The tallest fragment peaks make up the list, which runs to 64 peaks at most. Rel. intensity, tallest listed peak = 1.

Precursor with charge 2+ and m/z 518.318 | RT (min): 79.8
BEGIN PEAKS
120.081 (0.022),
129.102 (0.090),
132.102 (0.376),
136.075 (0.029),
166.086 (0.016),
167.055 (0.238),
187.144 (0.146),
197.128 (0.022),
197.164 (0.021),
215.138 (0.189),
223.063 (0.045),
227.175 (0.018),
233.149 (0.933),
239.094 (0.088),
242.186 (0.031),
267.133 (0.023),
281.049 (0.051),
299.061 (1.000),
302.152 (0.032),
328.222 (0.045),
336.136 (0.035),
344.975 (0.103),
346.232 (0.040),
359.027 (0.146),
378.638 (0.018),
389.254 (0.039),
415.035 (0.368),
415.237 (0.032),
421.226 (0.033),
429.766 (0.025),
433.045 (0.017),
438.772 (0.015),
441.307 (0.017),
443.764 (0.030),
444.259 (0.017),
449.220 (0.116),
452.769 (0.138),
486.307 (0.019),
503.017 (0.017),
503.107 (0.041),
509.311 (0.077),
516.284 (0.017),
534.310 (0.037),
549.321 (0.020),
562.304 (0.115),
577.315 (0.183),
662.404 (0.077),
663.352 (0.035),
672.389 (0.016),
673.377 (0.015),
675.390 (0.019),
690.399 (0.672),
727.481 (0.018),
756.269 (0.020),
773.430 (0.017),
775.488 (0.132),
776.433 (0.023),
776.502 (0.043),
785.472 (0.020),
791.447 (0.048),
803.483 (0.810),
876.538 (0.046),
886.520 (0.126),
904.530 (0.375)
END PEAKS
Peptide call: KLFGMIITI (confidence 99%)
Mods: none | Calculated monoisotopic mass: 1034.6198 Da | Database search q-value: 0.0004 | Observed mass: 1034.621 Da | Order not fixed by the main ion series: K1-L2, G4-M5
Fragment ions:
y2: 233.149
b7: 803.483
b6: 690.399
y1: 132.102
b8: 904.530
y2-H2O: 215.138
b5: 577.315
b8²⁺: 452.769
a7: 775.488
b8-H2O: 886.520
int LFGM: 449.220
a6: 662.404
p-H2O²⁺: 509.311
a8: 876.538
y3-H2O: 328.222
y3: 346.232
b3: 389.254
int FGM: 336.136
int GMII: 415.237
int GMI: 302.152
b2: 242.186
b8-H2O²⁺: 443.764
y7-H2O: 776.433
immonium F: 120.081
b7-H2O: 785.472
a5: 549.321
int II: 227.175
y4-H2O: 441.307
b8-NH3²⁺: 444.259
b6-H2O: 672.389
b6-NH3: 673.377

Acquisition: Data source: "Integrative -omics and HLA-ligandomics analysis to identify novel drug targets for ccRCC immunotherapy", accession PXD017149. Taxon: Homo sapiens. Sample conditions: material: tumor tissue; clinical group: clear cell renal cell carcinoma; extract: HLA class I peptides (W6/32 immunoprecipitation). These are peptides measured without any protease digest. Instrument used: LTQ Orbitrap. Fragmentation used: HCD.